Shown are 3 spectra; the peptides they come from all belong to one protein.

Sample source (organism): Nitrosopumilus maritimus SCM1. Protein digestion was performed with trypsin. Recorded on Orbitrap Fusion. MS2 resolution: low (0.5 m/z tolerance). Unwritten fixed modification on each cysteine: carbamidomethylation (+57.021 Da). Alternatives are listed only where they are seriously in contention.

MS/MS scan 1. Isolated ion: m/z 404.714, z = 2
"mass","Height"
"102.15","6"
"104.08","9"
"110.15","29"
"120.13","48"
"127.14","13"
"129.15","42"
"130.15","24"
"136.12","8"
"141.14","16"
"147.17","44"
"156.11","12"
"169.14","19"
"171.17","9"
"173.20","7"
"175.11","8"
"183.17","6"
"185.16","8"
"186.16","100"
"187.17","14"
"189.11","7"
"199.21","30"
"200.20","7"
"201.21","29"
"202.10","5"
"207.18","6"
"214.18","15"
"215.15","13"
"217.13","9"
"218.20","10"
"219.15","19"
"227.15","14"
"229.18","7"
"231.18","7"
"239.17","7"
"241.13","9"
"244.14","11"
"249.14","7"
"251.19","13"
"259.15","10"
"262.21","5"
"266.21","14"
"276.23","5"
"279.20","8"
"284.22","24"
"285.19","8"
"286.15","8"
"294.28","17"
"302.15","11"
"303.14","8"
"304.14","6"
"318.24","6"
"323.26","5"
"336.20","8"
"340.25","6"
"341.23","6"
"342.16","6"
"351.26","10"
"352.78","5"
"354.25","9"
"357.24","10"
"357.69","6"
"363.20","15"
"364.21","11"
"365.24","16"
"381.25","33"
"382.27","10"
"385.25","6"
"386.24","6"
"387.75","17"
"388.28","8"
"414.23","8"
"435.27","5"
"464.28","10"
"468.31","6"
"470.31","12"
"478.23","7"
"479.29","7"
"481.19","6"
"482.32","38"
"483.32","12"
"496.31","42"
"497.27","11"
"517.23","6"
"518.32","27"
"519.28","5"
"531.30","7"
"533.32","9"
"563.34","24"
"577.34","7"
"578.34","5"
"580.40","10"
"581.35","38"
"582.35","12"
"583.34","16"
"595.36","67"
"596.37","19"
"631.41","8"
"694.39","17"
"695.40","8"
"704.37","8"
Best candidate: NVVDSFK
Assignment confidence: 0.99
Annotation:
mz,ion
120.13,F immonium
129.15,y(1)-H2O+
147.17,y(1)+
186.16,a(2)+
214.18,b(2)+
276.23,y(2)-H2O+
294.28,y(2)+
363.20,y(3)-H2O+
381.25,y(3)+
382.27,y(3)+ 13C
478.23,y(4)-H2O+
479.29,y(4)-NH3+
496.31,y(4)+
577.34,y(5)-H2O+
595.36,y(5)+
596.37,y(5)+ 13C
694.39,y(6)+
695.40,y(6)+ 13C

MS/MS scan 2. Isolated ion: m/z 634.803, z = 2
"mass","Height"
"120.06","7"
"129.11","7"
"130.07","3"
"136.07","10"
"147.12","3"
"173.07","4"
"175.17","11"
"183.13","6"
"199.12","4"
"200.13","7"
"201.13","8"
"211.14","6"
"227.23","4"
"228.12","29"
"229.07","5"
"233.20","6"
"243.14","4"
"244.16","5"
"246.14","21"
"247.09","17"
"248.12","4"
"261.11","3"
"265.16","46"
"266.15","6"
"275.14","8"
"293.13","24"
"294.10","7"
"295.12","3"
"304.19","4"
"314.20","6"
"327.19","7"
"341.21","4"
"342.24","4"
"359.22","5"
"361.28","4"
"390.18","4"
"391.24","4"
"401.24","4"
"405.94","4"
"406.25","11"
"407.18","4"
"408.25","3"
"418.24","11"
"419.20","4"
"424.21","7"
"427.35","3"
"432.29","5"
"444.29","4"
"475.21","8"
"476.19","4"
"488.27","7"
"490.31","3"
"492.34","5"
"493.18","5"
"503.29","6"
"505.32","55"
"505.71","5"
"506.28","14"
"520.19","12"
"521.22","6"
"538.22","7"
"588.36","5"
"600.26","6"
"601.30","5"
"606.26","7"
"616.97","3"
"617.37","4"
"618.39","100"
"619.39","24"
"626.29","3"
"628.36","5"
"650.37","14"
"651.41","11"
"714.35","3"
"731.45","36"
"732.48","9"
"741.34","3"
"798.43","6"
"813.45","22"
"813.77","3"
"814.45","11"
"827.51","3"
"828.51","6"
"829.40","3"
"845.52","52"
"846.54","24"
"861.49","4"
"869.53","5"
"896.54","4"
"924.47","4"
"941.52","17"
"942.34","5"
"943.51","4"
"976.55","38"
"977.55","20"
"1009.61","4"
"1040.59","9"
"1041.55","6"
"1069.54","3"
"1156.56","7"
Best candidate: EYMNILSNER
Assignment confidence: 0.99
Annotation:
mz,ion
136.07,Y immonium
175.17,y(1)+
265.16,a(2)+
275.14,b(2)-H2O+
293.13,b(2)+
304.19,y(2)+
401.24,y(3)-NH3+
406.25,b(3)-H2O+
407.18,b(3)-H2O+ 13C
418.24,y(3)+
419.20,y(3)+ 13C
424.21,b(3)+
488.27,y(4)-NH3+
505.32,y(4)+
520.19,b(4)-H2O+
538.22,b(4)+
618.39,y(5)+
619.39,y(5)+ 13C
731.45,y(6)+
732.48,y(6)+ 13C
827.51,y(7)-H2O+
828.51,y(7)-NH3+
829.40,y(7)-NH3+ 13C
845.52,y(7)+
846.54,y(7)+ 13C
976.55,y(8)+
977.55,y(8)+ 13C

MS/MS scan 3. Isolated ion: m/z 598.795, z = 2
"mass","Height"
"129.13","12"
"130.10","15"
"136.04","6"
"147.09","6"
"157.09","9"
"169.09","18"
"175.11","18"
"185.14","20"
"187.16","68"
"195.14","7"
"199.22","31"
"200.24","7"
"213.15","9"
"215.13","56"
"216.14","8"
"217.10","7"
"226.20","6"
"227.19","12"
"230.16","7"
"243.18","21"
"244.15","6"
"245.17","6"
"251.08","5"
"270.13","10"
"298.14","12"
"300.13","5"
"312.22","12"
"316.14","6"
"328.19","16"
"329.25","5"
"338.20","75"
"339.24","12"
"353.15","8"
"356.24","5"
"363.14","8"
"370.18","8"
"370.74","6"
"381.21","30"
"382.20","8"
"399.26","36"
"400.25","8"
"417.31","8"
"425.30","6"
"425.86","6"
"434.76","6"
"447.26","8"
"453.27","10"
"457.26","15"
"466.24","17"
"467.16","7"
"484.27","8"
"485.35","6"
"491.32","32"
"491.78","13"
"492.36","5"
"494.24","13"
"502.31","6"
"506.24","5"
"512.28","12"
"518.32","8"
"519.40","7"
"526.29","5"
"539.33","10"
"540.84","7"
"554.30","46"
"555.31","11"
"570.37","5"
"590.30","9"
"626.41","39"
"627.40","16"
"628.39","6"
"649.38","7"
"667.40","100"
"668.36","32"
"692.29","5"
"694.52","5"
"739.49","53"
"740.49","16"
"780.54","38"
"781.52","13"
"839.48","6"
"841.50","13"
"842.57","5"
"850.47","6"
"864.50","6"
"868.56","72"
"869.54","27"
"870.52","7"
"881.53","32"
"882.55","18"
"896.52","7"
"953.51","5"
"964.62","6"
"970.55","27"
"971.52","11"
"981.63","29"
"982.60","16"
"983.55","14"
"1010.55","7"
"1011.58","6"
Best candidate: EGETILTDYR
Assignment confidence: 0.99
Annotation:
mz,ion
136.04,Y immonium
157.09,y(1)-H2O+
169.09,b(2)-H2O+
175.11,y(1)+
187.16,b(2)+
298.14,b(3)-H2O+
316.14,b(3)+
338.20,y(2)+
399.26,b(4)-H2O+
400.25,b(4)-H2O+ 13C
417.31,b(4)+
453.27,y(3)+
502.31,a(5)+
512.28,b(5)-H2O+
554.30,y(4)+
555.31,y(4)+ 13C
649.38,y(5)-H2O+
667.40,y(5)+
668.36,y(5)+ 13C
780.54,y(6)+
781.52,y(6)+ 13C
841.50,b(8)-H2O+
842.57,b(8)-H2O+ 13C
864.50,y(7)-NH3+
881.53,y(7)+
882.55,y(7)+ 13C
1010.55,y(8)+

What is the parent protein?
Phosphoesterase DHHA1 (Nmar_1509, A9A4V1).

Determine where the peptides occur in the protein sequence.
NVVDSFK (65-71), EGETILTDYR (330-339), EYMNILSNER (344-353).

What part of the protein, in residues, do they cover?
The sequence coverage is 27 of 473 residues, equal to 6%.